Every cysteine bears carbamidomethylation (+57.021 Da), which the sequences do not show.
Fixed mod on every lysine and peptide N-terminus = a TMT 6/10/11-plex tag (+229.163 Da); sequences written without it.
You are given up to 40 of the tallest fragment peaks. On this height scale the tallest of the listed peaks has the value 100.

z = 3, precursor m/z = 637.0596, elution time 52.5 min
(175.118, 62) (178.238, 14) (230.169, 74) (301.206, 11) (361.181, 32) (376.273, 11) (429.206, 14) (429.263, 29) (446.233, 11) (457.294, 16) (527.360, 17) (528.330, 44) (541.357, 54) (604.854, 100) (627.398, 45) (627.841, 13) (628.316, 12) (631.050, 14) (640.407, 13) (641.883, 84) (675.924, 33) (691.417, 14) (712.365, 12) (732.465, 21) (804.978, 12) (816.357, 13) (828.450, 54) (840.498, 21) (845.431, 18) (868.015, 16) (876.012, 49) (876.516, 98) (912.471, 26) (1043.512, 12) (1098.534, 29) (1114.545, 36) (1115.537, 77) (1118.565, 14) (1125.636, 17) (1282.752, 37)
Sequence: AGAVVPKPTALPSSR
Confidence: confident, 99%
Mods: only the fixed ones
Molecular formula: C80[13C]8H151N21[15N]2O23
Theoretical neutral mass: 1908.1562 Da
Cleavages seen: 9 of 14
Taxon: Felis catus
Residues whose order the peaks leave open: G2-A3, P6-K7, P8-T9, P12-S14
Labelled peaks:
ion	m/z
y1	175.118
whole tag	230.169
b1	301.206
y4-NH3	429.206
b3	429.263
y4	446.233
b4	528.330
b7++	541.357
b5	627.398
prec-H2O+++	631.050
b9++	640.407
y10++	641.883
b10++	675.924
y11++	691.417
b11++	732.465
y14++	804.978
y8	828.450
b14++	868.015
y10	1282.752

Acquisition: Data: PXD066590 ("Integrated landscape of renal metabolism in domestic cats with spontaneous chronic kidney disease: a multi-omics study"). Sample origin: Felis catus. Sample conditions: material: kidney cortex. Peptides were generated by digestion with trypsin. What were the spectra measured on? Orbitrap Fusion Lumos.